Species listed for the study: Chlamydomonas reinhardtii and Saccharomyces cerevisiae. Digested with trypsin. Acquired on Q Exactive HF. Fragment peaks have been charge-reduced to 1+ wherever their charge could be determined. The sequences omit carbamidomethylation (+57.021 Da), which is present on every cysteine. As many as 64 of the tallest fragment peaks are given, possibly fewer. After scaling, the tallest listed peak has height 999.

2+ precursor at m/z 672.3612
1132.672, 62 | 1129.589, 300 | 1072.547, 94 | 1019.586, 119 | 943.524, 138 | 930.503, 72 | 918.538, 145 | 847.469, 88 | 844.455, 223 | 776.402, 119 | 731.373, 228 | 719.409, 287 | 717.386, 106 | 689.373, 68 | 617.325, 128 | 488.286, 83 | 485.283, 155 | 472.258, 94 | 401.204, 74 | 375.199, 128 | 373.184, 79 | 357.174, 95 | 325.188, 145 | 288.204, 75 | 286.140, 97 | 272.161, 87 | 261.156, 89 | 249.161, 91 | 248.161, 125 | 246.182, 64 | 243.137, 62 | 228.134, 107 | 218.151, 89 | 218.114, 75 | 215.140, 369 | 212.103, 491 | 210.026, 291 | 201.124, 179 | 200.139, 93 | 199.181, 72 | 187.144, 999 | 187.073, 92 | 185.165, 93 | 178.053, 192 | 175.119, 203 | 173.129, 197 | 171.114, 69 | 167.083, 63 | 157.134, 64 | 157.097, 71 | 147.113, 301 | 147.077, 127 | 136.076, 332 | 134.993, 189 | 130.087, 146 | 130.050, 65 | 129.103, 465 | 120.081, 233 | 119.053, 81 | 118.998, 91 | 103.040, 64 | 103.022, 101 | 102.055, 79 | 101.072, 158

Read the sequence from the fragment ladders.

Precursor m/z = 672.3612, charge = 2+, neutral mass = 1342.708 Da.

In the y series, reading runs from the C-terminus and begins at water plus a proton (19.018):
y1 147.113: +128.095 = K
y2 261.156: +114.043 = N
y3 375.199: +114.043 = N
y4 488.286: +113.087 = L/I
y5 617.325: +129.039 = E
y6 731.373: +114.048 = N
y7 844.455: +113.082 = L/I
y8 943.524: +99.069 = V
y 1129.589: +186.065 = perhaps W, or A + D, or E + G (order unknown)
Gap from the last y ion to MH+: 214.13 = perhaps L/I + T (order unknown)

In the b series, reading runs from the N-terminus and begins at a proton (1.007):
b2 215.140: +214.133 = perhaps L/I + T (order unknown)
b3 272.161: +57.021 = G
b4 401.204: +129.043 = E

Sequence with mass gaps: [214.133]GEVLNELNNK. L stands for leucine or isoleucine, which have the same mass.

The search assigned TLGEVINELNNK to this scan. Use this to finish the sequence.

214.133 = TL (calculated 214.132)
Calculated mass 1342.709 Da; observed 1342.708 Da.

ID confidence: high, 99%
Marked peaks:
- 102.055: imm E
- 129.103: y1-18
- 130.087: y1-17
- 147.113: y1
- 187.144: a2
- 215.140: b2
- 261.156: y2
- 272.161: b3
- 286.140: int(GEV)
- 375.199: y3
- 401.204: b4
- 472.258: y8^2
- 488.286: y4
- 617.325: y5
- 731.373: y6
- 844.455: y7
- 943.524: y8
- 1129.589: y10